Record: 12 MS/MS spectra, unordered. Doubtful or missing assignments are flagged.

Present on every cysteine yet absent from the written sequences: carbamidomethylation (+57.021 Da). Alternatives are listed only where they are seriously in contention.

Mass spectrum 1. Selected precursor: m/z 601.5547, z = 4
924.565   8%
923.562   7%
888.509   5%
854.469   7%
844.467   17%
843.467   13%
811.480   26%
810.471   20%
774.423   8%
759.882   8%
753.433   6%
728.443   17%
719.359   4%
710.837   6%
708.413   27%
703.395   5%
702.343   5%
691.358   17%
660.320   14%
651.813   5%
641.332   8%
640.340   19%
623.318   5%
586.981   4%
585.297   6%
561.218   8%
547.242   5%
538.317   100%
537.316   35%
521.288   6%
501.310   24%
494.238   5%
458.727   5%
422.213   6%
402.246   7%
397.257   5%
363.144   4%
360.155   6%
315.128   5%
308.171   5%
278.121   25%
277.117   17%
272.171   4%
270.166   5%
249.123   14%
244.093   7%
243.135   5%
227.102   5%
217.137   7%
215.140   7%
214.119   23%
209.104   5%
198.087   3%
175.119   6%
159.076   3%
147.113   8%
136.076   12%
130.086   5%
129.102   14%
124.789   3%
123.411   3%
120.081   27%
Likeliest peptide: KDSDDLFDRLNTQTLNEHLK isolated at M+1 (probable, 90%)
Modifications: none | Formula: C102H164N30O37 | Backbone bonds with an ion: 9 of 19 | Stretches of unproven order: K1-S3, L6-N11, N16-E17, H18-L19
Peak labels:
* 120.081 = Imm-F
* 214.119 = y5(3+)
* 640.340 = y5
* 691.358 = y17(3+)
* 129.102 = y1-H2O
* 660.320 = b11(2+)
* 561.218 = b5
* 147.113 = y1
* 854.469 = y7
* 753.433 = y6
* 710.837 = b12(2+)
* 494.238 = int LNEH
* 227.102 = b2-NH3
* 397.257 = y3
* 130.086 = y1-NH3
* 623.318 = y5-NH3
* 651.813 = b11-NH3(2+)

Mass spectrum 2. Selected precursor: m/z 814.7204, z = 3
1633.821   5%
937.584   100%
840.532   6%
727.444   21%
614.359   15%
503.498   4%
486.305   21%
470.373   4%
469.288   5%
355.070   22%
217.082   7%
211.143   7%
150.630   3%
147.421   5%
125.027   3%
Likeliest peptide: DEQDENNTVDNTEPLIQPTLR isolated at M+1 (probable, 90%)
Modifications: none | Formula: C100H161N29O42 | Backbone bonds with an ion: 5 of 20 | From protein: Uncharacterized protein LOC113505376 (LOC113505376, A0A7E5WTE1) | Protein's organism: Trichoplusia ni | Stretches of unproven order: D1-E13, P18-R21
Peak labels:
* 937.584 = y8
* 486.305 = y4
* 727.444 = y6
* 614.359 = y5
* 217.082 = a2
* 211.143 = int PL
* 840.532 = y7
* 469.288 = y8(2+)

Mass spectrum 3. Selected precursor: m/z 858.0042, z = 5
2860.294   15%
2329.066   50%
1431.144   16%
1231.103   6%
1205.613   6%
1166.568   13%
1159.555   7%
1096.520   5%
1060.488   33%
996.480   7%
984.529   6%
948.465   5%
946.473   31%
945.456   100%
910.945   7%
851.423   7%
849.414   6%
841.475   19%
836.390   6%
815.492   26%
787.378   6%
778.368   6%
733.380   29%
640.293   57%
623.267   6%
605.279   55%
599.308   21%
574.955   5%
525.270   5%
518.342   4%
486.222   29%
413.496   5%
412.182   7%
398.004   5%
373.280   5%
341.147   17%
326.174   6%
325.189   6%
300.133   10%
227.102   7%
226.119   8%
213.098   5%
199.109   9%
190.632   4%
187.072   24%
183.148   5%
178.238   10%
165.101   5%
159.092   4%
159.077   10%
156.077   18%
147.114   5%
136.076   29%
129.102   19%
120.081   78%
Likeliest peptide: DAFPENALDPINKPTFWPHTEDEQLGYVDPDKPAHSGH isolated at M+1 (favoured, 75%); DAFPENALDPINKPTFWPHTEDEQ(+0.98)LGYVDPDKPAHSGH (outside chance, 5%); DAFPEN(+0.98)ALDPINKPTFWPHTEDEQLGYVDPDKPAHSGH (outside chance, 5%)
From protein: ATP synthase subunit d, mitochondrial (LOC113498054, A0A7E5W0A6) | Protein's organism: Trichoplusia ni
Peak labels (first sequence):
* 945.456 = y9
* 120.081 = Imm-F
* 640.293 = int PENALD
* 605.279 = y6
* 2329.066 = y21
* 1060.488 = y10
* 136.076 = Imm-Y
* 733.380 = y7
* 486.222 = int DEQL
* 187.072 = b2
* 156.077 = y1
* 341.147 = int PEN
* 2860.294 = y25
* 300.133 = y3
* 159.077 = a2
* 199.109 = int PT
* 412.182 = int PENA
* 1159.555 = y11
* 227.102 = int PE
* 326.174 = int LDP
* 325.189 = int PIN
* 525.270 = int PENAL
* 213.098 = y2
* 159.092 = Imm-W

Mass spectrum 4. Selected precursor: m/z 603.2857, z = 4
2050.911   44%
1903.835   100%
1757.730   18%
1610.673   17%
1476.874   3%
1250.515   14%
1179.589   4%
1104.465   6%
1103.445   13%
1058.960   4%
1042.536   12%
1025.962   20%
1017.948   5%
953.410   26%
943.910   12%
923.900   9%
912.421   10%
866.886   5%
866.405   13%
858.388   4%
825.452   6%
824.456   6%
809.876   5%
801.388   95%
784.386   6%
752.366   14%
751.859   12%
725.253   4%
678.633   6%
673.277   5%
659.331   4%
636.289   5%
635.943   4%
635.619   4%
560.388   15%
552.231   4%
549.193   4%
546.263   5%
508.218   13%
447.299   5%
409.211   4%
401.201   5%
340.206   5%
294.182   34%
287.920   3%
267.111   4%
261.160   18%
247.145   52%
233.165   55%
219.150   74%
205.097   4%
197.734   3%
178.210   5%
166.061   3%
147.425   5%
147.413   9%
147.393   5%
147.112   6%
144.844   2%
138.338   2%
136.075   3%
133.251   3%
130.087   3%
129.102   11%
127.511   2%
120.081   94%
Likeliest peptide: VFIFGDNN(+0.98)GEHHLQPGTHDFK (favoured, 80%); VFIFGDN(+0.98)NGEHHLQPGTHDFK (outside chance, 20%)
From protein: Arrestin domain-containing protein 17-like isoform X1 (LOC113503511, A0A7E5WKM4) | Protein's organism: Trichoplusia ni
Peak labels (first sequence):
* 1903.835 = y17
* 801.388 = y7
* 120.081 = Imm-F
* 219.150 = a2
* 233.165 = int FI-CO
* 247.145 = b2
* 2050.911 = y18
* 294.182 = y2
* 1025.962 = y18(2+)
* 261.160 = int FI
* 752.366 = y13(2+)+i
* 508.218 = int PGTHD
* 866.405 = y15(2+)
* 751.859 = y13(2+)
* 1042.536 = y9
* 943.910 = y17-NH3(2+)
* 129.102 = y1-H2O
* 912.421 = y8-NH3
* 923.900 = y16(2+)
* 147.112 = y1
* 546.263 = y4
* 401.201 = y7(2+)
* 205.097 = int FG
* 1179.589 = y10
* 267.111 = int EH
* 409.211 = y3
* 1058.960 = b19(2+)
* 130.087 = y1-NH3

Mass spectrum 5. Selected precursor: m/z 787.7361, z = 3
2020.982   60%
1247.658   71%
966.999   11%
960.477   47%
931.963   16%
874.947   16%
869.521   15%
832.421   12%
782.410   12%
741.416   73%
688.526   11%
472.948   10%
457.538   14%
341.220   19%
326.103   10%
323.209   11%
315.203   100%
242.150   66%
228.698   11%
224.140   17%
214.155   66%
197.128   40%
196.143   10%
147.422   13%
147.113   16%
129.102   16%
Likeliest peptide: QLVTGNN(+0.98)DGTLSQYKPDLTPAK (favoured, 70%); QLVTGN(+0.98)NDGTLSQYKPDLTPAK (outside chance, 10%)
From protein: Nuclear pore complex protein Nup214 (LOC113491935, A0A7E5V9H4) | Protein's organism: Trichoplusia ni
Peak labels (first sequence):
* 315.203 = y3
* 741.416 = y7
* 1247.658 = y11
* 214.155 = a2
* 242.150 = b2
* 2020.982 = y19
* 960.477 = y18(2+)
* 341.220 = b3
* 224.140 = b2-H2O
* 129.102 = y1-H2O
* 874.947 = y16(2+)
* 931.963 = y17(2+)
* 147.113 = y1
* 869.521 = y8
* 323.209 = b3-H2O

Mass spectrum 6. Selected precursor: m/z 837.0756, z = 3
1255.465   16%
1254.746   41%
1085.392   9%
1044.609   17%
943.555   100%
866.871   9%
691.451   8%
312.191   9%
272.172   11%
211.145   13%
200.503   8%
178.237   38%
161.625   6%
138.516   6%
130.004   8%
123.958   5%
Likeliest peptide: NHPGEMCGSN(+0.98)GLPLTPSSITILGR (uncertain, 55%); N(+0.98)HPGEMCGSNGLPLTPSSITILGR (outside chance, 5%)
Peak labels (first sequence):
* 943.555 = y9
* 1254.746 = y12
* 1044.609 = y10
* 1255.465 = b12
* 211.145 = int LP
* 866.871 = b17-H2O(2+)
* 1085.392 = b10
* 312.191 = int PLT

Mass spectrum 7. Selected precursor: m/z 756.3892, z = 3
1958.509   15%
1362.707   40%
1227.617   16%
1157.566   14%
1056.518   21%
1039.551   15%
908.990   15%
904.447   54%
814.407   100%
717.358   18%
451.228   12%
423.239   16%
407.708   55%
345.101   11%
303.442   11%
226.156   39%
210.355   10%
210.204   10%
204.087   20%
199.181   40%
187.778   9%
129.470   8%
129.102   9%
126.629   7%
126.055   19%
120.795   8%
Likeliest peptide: LEAHPNELPPEPKPPESATGR isolated at M+1 (probable, 90%)
Modifications: none | Formula: C99H156N28O33 | Backbone bonds with an ion: 5 of 20 | From protein: Protein wings apart-like isoform X1 (LOC113496351, A0A7E5VST7) | Protein's organism: Trichoplusia ni | Stretches of unproven order: L1-H4, P5-L8, P9-E11, P12-K13, P15-R21
Peak labels:
* 814.407 = y8
* 407.708 = y8(2+)
* 904.447 = b8
* 1362.707 = y13
* 226.156 = int PK
* 717.358 = y7
* 423.239 = a4
* 1227.617 = b11
* 1039.551 = y10
* 451.228 = b4

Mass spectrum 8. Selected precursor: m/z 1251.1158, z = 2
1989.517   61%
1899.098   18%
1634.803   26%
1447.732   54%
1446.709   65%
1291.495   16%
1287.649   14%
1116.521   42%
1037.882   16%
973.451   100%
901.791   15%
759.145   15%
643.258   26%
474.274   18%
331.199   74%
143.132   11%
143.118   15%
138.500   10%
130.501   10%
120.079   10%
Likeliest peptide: AVVGGFTFSSTPTFKPVTDDDPSK isolated at M+1 (uncertain, 60%)
Peak labels:
* 973.451 = y9
* 331.199 = y3
* 1446.709 = y13
* 643.258 = int PVTDDD
* 1634.803 = y15
* 474.274 = int PTFK
* 143.118 = a2
* 120.079 = Imm-F

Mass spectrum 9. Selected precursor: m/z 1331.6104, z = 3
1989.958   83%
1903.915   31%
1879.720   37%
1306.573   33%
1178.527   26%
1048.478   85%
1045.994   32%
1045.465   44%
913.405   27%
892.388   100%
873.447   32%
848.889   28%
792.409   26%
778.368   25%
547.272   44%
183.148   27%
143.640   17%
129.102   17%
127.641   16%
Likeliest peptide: FKAPESAAAGNDATAAGTTVAPIAEEEDEEGVDETGVDEK isolated at M+1 (uncertain, 55%)
Peak labels:
* 892.388 = y8
* 1048.478 = y10
* 547.272 = y5
* 1306.573 = y12
* 873.447 = b9
* 129.102 = y1-H2O

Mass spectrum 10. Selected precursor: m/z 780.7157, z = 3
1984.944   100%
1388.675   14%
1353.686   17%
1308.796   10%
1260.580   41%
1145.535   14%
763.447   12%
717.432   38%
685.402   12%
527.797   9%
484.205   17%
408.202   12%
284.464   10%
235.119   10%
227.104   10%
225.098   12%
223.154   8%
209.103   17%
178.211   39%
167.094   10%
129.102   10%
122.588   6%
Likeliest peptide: QNIPEQEIKN(+0.98)DESEVNPVTR (probable, 90%)
Modifications: deamidation on N10 | Formula: C97H158N28O39 | Backbone bonds with an ion: 5 of 19 | From protein: Protein AATF (LOC113506159, A0A7E5WWA5) | Protein's organism: Trichoplusia ni | Stretches of unproven order: Q1-I3, P4-I8, D11-E14, V15-R20
Peak labels:
* 1984.944 = y17
* 1260.580 = y11
* 484.205 = int PEQE
* 1388.675 = y12
* 1145.535 = y10
* 225.098 = b2-H2O
* 685.402 = y6
* 227.104 = int PE

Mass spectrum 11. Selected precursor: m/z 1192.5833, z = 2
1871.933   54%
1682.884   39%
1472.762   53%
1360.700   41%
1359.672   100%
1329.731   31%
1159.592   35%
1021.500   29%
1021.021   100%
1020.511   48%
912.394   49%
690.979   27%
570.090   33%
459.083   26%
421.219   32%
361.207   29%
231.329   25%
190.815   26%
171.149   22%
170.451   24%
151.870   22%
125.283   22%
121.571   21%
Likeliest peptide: TENPAN(+0.98)GQVIAEVQEAGKADVDK (favoured, 80%)
Peak labels:
* 1359.672 = y13
* 1021.021 = y20(2+)+i
* 1871.933 = y18
* 1472.762 = y14
* 912.394 = b9
* 1020.511 = y20(2+)
* 1159.592 = y11
* 361.207 = y3

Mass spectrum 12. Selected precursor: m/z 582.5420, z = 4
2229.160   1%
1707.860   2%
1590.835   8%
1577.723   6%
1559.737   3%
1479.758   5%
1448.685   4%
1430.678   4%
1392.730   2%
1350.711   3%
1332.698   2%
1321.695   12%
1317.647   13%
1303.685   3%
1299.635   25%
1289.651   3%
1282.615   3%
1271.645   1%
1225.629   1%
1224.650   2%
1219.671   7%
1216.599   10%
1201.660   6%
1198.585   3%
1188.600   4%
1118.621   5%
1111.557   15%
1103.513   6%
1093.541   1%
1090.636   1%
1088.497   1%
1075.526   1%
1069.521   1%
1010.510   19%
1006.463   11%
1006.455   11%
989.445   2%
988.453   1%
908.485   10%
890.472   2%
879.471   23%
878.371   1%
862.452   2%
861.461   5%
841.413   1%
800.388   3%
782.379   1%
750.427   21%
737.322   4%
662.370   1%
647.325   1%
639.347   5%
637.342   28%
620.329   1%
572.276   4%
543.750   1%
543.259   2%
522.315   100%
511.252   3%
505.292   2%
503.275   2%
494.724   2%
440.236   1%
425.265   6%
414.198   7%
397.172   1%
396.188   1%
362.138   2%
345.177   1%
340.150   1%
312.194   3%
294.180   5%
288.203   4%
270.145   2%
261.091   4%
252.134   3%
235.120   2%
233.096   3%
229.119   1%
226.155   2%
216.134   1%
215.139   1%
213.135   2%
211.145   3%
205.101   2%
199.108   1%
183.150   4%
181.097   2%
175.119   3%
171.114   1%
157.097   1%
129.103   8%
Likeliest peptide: KSES(+79.97)PKPTAPLTMEIDPHLR (probable, 90%)
Modifications: phosphorylation on S4 | Formula: C98H164N27O34PS | Backbone bonds with an ion: 15 of 19 | From protein: Serrate RNA effector molecule homolog (LOC113496972, A0A7E5VVN6) | Protein's organism: Trichoplusia ni | Stretches of unproven order: K1-S2, S4-K6, P7-T8
Peak labels:
* 522.315 = y4
* 637.342 = y5
* 1299.635 = b12-H2O
* 879.471 = y7
* 750.427 = y6
* 1010.510 = y8
* 1111.557 = y9
* 1317.647 = b12
* 1321.695 = y11
* 1006.463 = b9
* 1216.599 = b11
* 1590.835 = y14
* 1219.671 = b12-H3PO4
* 414.198 = b4-H3PO4
* 425.265 = y3
* 1577.723 = b14
* 1103.513 = b10
* 1479.758 = b14-H3PO4
* 861.461 = y7-H2O
* 294.180 = int PLT-H2O
* 1118.621 = b11-H3PO4
* 639.347 = b6-H3PO4
* 183.150 = int PL-CO
* 1430.678 = b13-H2O
* 1188.600 = a11
* 737.322 = b6
* 261.091 = int ME
* 288.203 = y2
* 572.276 = int PLTME
* 1448.685 = b13
* 1303.685 = y11-H2O
* 312.194 = int PLT
* 175.119 = y1
* 211.145 = int PL
* 233.096 = int TM
* 1198.585 = b11-H2O
* 1350.711 = b13-H3PO4
* 511.252 = b5-H3PO4
* 1289.651 = a12
* 252.134 = int PTA-H2O
* 205.101 = int TM-CO
* 235.120 = int PH
* 1392.730 = y12
* 270.145 = int PTA
* 362.138 = int TME
* 213.135 = y3(2+)
* 503.275 = b10-H3PO4(2+)
* 505.292 = y4-NH3
* 543.259 = b10-H2O(2+)
* 226.155 = int PK
* 1224.650 = y10
* 1707.860 = b16-H3PO4
* 199.108 = b2-NH3
* 345.177 = b3
* 988.453 = b9-H2O
* 543.750 = b10-NH3(2+)
* 216.134 = b2
* 215.139 = int LT
* 1075.526 = a10
* 1093.541 = y9-H2O
* 229.119 = int ID
* 440.236 = y7(2+)

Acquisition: The study's record names Spodoptera frugiperda and Trichoplusia ni. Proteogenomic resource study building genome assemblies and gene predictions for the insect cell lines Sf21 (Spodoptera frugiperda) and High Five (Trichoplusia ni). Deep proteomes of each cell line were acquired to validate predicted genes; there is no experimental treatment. Digestion: trypsin. These are deconvoluted peaks, so an ion of higher charge, the precursor included, can appear at its 1+ m/z.